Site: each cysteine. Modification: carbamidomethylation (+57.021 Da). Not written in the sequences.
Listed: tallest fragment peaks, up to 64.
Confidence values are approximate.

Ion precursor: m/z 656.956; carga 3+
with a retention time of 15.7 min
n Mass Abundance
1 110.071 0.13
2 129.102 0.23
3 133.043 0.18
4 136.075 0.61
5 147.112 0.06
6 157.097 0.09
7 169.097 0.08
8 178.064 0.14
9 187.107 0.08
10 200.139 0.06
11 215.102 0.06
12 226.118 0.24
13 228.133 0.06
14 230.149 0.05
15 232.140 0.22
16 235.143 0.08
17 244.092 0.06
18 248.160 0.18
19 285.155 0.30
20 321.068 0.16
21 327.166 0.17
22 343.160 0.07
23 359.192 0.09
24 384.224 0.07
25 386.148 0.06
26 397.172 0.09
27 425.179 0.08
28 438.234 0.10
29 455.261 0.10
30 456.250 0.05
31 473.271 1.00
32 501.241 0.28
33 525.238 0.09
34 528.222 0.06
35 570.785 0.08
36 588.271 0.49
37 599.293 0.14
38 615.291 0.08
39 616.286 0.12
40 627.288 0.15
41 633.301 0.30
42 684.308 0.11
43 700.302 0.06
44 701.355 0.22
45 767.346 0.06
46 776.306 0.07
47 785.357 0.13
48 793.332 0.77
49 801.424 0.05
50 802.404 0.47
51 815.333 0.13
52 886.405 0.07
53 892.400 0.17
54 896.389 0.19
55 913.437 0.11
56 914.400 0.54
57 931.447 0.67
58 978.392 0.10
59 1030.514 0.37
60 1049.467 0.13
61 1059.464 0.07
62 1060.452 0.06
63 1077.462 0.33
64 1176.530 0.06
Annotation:
m/z 110.071: imm(H)
m/z 129.102: y1-18
m/z 133.043: imm(C(cam))
m/z 136.075: imm(Y)
m/z 147.112: y1
m/z 187.107: a2
m/z 215.102: b2
m/z 226.118: internal PQ
m/z 228.133: y4-18^2+
m/z 230.149: y2-18
m/z 244.092: internal DQ
m/z 248.160: y2
m/z 321.068: internal CC
m/z 327.166: internal PQT
m/z 343.160: b3
m/z 359.192: y3-17
m/z 386.148: internal CPQ
m/z 397.172: y6^2+
m/z 425.179: internal HGTE
m/z 455.261: y4-18
m/z 473.271: y4
m/z 528.222: internal DQFH
m/z 599.293: a5
m/z 615.291: y5-18
m/z 627.288: b5
m/z 633.301: y5
m/z 684.308: b6
m/z 767.346: b7-18
m/z 776.306: y6-17
m/z 785.357: b7
m/z 793.332: y6
m/z 886.405: a8
m/z 892.400: y7
m/z 896.389: b8-18
m/z 914.400: b8
m/z 1049.467: a9
m/z 1077.462: b9
m/z 1176.530: b10
Interpretation: VDQFHGTEYVCCPQTK (99%)
Modified residues: only the fixed ones | Elemental formula: C84H125N23O28S2 | Explained intensity: 61% | Backbone bonds with an ion: 12 of 15 | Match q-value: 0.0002 | From protein: Amyloid beta precursor like protein 2 (APLP2, Q06481) | Location: 192-207 | Observed mass: 1967.846 Da | Peptide ends: one end was not made by the enzyme | Residues whose order the peaks leave open: V1-D2, F4-H5, P13-Q14

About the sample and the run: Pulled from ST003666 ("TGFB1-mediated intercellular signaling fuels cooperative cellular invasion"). The sample was sourced from Homo sapiens. Sample conditions: material: conditioned medium; strain: follower subpopulation. Digestion: trypsin. Data were collected with HCD fragmentation on Thermo Orbitrap Fusion Lumos Tribrid.